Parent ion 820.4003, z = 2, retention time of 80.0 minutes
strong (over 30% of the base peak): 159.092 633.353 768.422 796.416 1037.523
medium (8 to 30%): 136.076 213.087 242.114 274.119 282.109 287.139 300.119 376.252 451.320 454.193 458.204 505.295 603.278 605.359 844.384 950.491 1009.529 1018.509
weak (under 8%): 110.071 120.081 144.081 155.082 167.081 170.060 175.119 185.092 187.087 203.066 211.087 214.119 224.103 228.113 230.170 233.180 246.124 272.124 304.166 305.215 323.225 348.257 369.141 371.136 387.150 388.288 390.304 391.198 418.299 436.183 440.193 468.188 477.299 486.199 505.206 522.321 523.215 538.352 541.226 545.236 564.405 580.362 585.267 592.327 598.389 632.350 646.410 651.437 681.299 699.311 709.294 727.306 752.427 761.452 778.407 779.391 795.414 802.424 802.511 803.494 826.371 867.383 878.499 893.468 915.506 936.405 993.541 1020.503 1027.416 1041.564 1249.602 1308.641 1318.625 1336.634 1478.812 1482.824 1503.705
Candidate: [TMTpro]-AEQYPGSPDSWV
Match confidence: secure
Modified residues: a TMTpro tag on the N-terminus
Elemental formula: C68[13C]7H107N15[15N]2O24
Monoisotopic mass: 1638.7850 Da
Mass error: +0.6 ppm
Explained intensity: 73%
Neutral mass: 1638.786 Da
Residues whose order the peaks leave open: P8-D9, W11-V12
What each peak is: [(304.166, "y2"), (391.198, "y3"), (603.278, "y5"), (844.384, "y8"), (376.252, "b1"), (505.295, "b2"), (633.353, "b3"), (796.416, "b4"), (893.468, "b5"), (950.491, "b6"), (1037.523, "b7"), (1249.602, "b9"), (1336.634, "b10"), (585.267, "y5-H2O"), (826.371, "y8-H2O"), (778.407, "b4-H2O"), (779.391, "b4-NH3"), (1020.503, "b7-NH3"), (1318.625, "b10-H2O"), (348.257, "a1"), (477.299, "a2"), (605.359, "a3"), (768.422, "a4"), (1009.529, "a7"), (1308.641, "a10"), (155.082, "int. PG"), (167.081, "int. SP-H2O"), (185.092, "int. SP"), (203.066, "int. DS"), (213.087, "int. PD"), (224.103, "int. PGS-H2O"), (242.114, "int. PGS"), (246.124, "int. SW-CO"), (274.119, "int. SW"), (282.109, "int. SPD-H2O"), (300.119, "int. SPD"), (387.150, "int. SPDS"), (454.193, "int. PGSPD"), (486.199, "int. PDSW"), (541.226, "int. PGSPDS"), (136.076, "imm Y"), (159.092, "imm W"), (305.215, "whole tag")]

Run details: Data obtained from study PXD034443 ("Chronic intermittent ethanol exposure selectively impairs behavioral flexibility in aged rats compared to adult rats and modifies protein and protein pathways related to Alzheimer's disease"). Species of origin: Rattus norvegicus. Conditions of this sample: material: hippocampus; time: young adult (8 weeks old at start); tmt mix: ethanol gavage and water gavage rats; fraction: 14. Proteins were digested with trypsin. Data acquired on Q Exactive HF.